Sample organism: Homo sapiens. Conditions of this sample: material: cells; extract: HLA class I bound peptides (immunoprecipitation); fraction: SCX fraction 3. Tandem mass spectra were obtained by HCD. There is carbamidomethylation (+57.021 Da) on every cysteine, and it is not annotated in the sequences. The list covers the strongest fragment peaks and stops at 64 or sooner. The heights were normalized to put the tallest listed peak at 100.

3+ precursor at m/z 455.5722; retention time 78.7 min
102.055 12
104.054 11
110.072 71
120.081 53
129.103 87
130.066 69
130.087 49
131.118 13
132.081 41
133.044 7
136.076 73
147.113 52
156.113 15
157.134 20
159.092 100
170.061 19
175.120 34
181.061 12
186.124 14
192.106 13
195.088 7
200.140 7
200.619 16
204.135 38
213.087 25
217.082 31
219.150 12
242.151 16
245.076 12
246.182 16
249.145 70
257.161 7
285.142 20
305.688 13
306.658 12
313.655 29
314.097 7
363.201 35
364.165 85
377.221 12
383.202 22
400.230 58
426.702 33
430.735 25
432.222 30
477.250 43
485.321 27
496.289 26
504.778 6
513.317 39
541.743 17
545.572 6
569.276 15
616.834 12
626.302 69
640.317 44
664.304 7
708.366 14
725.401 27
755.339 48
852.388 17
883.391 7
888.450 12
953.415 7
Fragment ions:
y1 +K: 147.11
y2 +G: 204.14
y3 +C: 364.17
y4 +L: 477.25
y5 +Y: 640.32
y6 +D: 755.34
y7 +P: 852.39
y7^2+: 426.70
b3 +KRD: 400.23
b3^2+: 200.62
b4 +I: 513.32
b4^2+: 257.16
b5^2+ +P: 305.69
b6 +D: 725.40
b6^2+: 363.20
b7 +Y: 888.45
y1-H2O: 129.10
y1-NH3: 130.09
y2-H2O: 186.12
b3-NH3: 383.20
b3-NH3^2+: 192.11
b4-NH3: 496.29
b6-NH3: 708.37
a4: 485.32
PD internal: 213.09
Imm-C(cam): 133.04
Imm-Y: 136.08
Match: KRDIPDYLCGK 99%
Molecular formula: C59H97N17O18S
Theoretical neutral mass: 1363.6918 Da
Error: +2.2 ppm
Intensity explained: 50%
Bonds covered: 8 of 10
Organism: Homo sapiens
Order taken from the database: K1-D3